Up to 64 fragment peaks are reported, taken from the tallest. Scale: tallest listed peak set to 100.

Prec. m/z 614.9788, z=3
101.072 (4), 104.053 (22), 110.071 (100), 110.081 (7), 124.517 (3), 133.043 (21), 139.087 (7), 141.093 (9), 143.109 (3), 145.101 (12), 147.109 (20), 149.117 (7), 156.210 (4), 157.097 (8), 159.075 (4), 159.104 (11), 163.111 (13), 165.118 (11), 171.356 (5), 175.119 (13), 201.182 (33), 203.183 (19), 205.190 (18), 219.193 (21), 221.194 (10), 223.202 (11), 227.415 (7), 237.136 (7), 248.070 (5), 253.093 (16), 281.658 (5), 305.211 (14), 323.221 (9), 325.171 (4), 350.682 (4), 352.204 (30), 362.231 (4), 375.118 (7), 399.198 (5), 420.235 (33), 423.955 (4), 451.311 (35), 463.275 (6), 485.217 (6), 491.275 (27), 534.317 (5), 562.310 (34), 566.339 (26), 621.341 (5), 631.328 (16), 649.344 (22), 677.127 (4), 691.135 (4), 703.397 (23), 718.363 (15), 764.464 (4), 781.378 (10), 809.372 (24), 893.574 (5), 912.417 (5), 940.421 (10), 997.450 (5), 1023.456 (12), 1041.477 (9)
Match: (+304.21)-DAASC(+57.02)MTVHDK(+304.21) (high)
PTMs: an iTRAQ 8-plex tag on the N-terminus, carbamidomethylation on C5 and an iTRAQ 8-plex tag on K11; Formula: C62[13C]14H127N21[15N]2O25S2; Precursor error: -4.3 ppm; Intensity explained: 59%; Backbone bonds with an ion: 10 of 10; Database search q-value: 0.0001
Peak labels: 451.311 is y_1, 566.339 is y_2, 703.397 is y_3, 352.204 is y_3²⁺, 420.235 is b_1, 491.275 is b_2, 562.310 is b_3, 649.344 is b_4, 809.372 is b_5, 940.421 is b_6, 1041.477 is b_7, 631.328 is b_4-H2O, 1023.456 is b_7-H2O, 463.275 is a_2, 534.317 is a_3, 781.378 is a_5, 912.417 is a_6, 159.075 is int. AS, 248.070 is int. SC(+57.02), 253.093 is int. HD, 104.053 is Imm-M, 110.071 is Imm-H, 133.043 is Imm-C(cam), 305.211 is whole tag

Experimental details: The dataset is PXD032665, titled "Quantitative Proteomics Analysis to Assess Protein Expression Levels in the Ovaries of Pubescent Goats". organism=Capra hircus. Recorded for this sample: strain: Anhui white goat; material: ovary; itraq mix: prepubertal and pubertal ovaries. Proteins were cut into peptides with trypsin. Instrument | Q Exactive HF.